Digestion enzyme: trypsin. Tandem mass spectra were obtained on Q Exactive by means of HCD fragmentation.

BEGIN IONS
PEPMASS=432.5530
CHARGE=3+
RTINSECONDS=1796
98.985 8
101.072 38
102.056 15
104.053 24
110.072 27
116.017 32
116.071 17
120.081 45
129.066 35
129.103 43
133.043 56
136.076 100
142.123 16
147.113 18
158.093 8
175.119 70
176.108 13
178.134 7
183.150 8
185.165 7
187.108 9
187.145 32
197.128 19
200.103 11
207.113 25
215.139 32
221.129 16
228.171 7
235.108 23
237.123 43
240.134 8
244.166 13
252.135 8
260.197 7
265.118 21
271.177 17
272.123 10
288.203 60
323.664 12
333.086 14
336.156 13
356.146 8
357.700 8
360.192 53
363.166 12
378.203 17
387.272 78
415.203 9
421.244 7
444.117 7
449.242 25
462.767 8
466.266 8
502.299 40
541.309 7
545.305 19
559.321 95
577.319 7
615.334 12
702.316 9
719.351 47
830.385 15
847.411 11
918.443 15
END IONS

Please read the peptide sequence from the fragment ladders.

Precursor m/z 432.5530, charge 3+, neutral mass 1294.637 Da.

In the y series, reading runs from the C-terminus and begins at water plus a proton (19.018):
y1 175.119: +156.101 = R
y2 288.203: +113.084 = L/I
y3 387.272: +99.069 = V
y4 502.299: +115.027 = D
y5 559.321: +57.022 = G
y6 719.351: +160.030 = C(+57.02)
y7 847.411: +128.060 = Q
y8 918.443: +71.032 = A
From the last y ion to the intact peptide (MH+): 377.20 = a gap, not read here

b series, read from the N-terminus, beginning at a proton (1.007):
b2 215.139: +214.132 = a gap (could be L/I + T, in either order)
b3 378.203: +163.064 = Y
b4 449.242: +71.039 = A

Putting the steps together: (214.132 Da)YAQC(cam)GDVLR. This is not a full sequence. L stands for leucine or isoleucine, which have the same mass.

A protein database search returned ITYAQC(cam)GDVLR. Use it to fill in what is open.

- IT: calculated 214.132, observed 214.132
Its calculated mass is 1294.634 Da, and the precursor gives 1294.637.

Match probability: 0.99
Peak labels: 136.08 imm. Y | 559.32 y5+ | 387.27 y3+ | 175.12 y1+ | 288.20 y2+ | 133.04 imm. C(cam) | 360.19 b3-H2O+ | 719.35 y6+ | 237.12 int(TY-CO) | 502.30 y4+ | 101.07 imm. Q | 215.14 b2+ | 187.15 a2+ | 207.11 int(YA-CO) | 449.24 b4+ | 235.11 int(YA) | 265.12 int(TY) | 197.13 b2-H2O+ | 271.18 y2-NH3+ | 378.20 b3+ | 918.44 y8+ | 830.39 y7-NH3+ | 333.09 int(C(cam)GD) | 336.16 int(TYA) | 363.17 int(YAQ) | 200.10 int(AQ) | 847.41 y7+ | 272.12 int(GDV) | 415.20 y7-H2O++ | 158.09 y1-NH3+ | 541.31 y5-H2O+ | 421.24 a4+